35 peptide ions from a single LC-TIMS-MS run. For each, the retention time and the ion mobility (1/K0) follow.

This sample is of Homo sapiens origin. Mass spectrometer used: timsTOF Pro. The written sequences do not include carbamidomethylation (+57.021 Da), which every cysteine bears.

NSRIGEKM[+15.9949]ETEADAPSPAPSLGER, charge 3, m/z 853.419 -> 1/K0 1.000, RT 47.5 min
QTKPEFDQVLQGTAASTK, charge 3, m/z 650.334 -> 1/K0 0.872, RT 47.5 min
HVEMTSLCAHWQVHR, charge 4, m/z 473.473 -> 1/K0 0.778, RT 40.0 min
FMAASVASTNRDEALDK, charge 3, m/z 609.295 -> 1/K0 0.836, RT 39.8 min
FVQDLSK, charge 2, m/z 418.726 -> 1/K0 0.781, RT 27.6 min
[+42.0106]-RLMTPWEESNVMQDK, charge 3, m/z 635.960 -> 1/K0 0.859, RT 43.2 min
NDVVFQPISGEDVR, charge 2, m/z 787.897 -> 1/K0 1.011, RT 58.0 min
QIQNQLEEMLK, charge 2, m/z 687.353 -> 1/K0 1.010, RT 64.6 min
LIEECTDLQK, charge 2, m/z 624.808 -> 1/K0 0.933, RT 36.0 min
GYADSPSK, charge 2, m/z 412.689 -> 1/K0 0.777, RT 6.4 min
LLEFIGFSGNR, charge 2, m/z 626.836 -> 1/K0 0.914, RT 74.6 min
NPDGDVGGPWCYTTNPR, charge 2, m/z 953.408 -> 1/K0 1.080, RT 52.9 min
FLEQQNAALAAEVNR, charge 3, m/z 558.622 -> 1/K0 0.852, RT 53.3 min
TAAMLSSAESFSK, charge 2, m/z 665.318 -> 1/K0 0.934, RT 46.9 min
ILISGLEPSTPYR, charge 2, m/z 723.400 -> 1/K0 0.998, RT 63.8 min
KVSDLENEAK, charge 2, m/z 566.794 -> 1/K0 0.877, RT 19.9 min
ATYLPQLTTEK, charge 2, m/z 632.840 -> 1/K0 0.950, RT 51.2 min
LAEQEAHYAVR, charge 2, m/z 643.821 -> 1/K0 0.970, RT 26.2 min
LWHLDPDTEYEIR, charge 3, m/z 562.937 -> 1/K0 0.830, RT 63.3 min
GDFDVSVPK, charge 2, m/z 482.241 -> 1/K0 0.815, RT 45.6 min
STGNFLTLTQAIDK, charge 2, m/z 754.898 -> 1/K0 1.017, RT 71.4 min
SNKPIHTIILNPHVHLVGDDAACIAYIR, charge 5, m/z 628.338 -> 1/K0 0.941, RT 63.7 min
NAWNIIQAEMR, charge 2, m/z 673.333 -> 1/K0 0.945, RT 71.3 min
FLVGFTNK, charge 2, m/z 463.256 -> 1/K0 0.810, RT 52.4 min
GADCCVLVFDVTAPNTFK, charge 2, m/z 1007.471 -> 1/K0 1.147, RT 82.1 min
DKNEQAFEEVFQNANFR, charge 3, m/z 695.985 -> 1/K0 0.930, RT 71.4 min
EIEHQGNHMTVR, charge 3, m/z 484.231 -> 1/K0 0.808, RT 16.3 min
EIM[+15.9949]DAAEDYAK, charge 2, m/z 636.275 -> 1/K0 0.957, RT 34.2 min
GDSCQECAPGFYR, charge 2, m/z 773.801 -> 1/K0 1.003, RT 36.4 min
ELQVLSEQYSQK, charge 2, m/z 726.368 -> 1/K0 1.013, RT 46.1 min
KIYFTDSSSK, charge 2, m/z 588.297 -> 1/K0 0.887, RT 23.5 min
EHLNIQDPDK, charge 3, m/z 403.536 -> 1/K0 0.760, RT 31.7 min
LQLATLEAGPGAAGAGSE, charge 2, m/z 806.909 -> 1/K0 1.049, RT 66.8 min
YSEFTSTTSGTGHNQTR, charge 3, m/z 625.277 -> 1/K0 0.843, RT 23.2 min
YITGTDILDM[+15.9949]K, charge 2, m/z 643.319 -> 1/K0 0.954, RT 54.4 min